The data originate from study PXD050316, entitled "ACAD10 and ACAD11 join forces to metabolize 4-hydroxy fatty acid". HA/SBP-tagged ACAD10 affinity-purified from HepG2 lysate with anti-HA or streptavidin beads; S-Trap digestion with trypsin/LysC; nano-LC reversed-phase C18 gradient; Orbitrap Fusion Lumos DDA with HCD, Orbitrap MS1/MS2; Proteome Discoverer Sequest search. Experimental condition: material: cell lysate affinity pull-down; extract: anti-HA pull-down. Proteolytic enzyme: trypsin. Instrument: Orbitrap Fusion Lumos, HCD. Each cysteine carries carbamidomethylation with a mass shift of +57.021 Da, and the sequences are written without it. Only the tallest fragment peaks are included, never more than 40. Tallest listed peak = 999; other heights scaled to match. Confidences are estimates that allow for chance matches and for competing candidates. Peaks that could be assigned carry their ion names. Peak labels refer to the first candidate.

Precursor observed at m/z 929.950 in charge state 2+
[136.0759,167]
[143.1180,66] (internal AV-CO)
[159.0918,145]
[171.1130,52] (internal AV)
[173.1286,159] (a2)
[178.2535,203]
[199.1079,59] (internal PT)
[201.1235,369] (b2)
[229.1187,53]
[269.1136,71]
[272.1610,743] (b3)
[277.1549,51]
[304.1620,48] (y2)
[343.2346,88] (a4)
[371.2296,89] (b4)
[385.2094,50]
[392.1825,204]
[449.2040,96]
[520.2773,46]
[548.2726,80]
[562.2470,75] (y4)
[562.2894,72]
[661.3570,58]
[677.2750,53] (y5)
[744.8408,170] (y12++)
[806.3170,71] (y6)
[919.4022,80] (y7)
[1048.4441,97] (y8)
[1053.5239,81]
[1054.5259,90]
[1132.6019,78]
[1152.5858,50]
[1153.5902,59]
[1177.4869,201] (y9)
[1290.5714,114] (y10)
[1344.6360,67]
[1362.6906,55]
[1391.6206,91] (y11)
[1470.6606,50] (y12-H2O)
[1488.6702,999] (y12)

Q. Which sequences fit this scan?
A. SLAVPTIEELEDEEER - secure, 99%

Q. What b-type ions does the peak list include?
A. b2, b3 and b4.

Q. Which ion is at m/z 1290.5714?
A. What appears at m/z 1290.5714 is y10, namely the last 10 residues (IEELEDEEER), charge 1+.